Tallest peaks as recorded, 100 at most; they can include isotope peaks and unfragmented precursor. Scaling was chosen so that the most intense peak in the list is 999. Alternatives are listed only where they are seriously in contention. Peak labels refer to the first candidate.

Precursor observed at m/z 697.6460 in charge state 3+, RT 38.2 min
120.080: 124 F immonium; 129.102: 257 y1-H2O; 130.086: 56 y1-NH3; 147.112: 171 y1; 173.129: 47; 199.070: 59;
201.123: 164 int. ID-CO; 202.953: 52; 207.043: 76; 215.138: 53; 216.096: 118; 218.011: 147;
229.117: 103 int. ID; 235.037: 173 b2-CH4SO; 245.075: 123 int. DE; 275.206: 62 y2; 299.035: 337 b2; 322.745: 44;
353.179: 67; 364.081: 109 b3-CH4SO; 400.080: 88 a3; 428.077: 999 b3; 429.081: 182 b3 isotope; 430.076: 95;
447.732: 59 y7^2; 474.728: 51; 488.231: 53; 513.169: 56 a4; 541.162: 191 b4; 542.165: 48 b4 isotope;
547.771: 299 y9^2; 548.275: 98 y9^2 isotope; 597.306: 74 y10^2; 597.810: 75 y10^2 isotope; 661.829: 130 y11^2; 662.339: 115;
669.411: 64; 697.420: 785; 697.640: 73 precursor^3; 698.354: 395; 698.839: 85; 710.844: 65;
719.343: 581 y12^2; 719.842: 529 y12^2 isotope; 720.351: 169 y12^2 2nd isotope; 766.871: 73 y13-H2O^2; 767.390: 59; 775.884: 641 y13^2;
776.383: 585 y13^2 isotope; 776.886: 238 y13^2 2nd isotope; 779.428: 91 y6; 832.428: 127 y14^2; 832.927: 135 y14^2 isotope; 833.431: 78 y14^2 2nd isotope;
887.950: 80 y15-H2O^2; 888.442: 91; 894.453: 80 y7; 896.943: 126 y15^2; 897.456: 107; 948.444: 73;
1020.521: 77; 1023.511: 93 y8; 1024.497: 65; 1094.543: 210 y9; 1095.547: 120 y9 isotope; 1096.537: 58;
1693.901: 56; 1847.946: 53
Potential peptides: {"C[+47.9847]M[+15.9949]ELIDEVAEDKDNFKK": "90%"}
Molecular formula: C86H139N21O35S2
Backbone bonds with an ion: 12 of 16
Protein: Heat shock protein 90 (hsp-90, Q18688)
Protein positions: 391-407
Species: Caenorhabditis elegans
Measured neutral mass: 2089.916 Da
Order not fixed by the main ion series: C1-M2, K12-F15

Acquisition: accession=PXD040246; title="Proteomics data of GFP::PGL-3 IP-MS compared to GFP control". organism=Caenorhabditis elegans. Sample conditions: material: embryos; treatment: heat stress (26 °C); extract: GFP-Trap immunoprecipitation. Protease used: trypsin. Instrument: Orbitrap Exploris 480; fragmentation: HCD.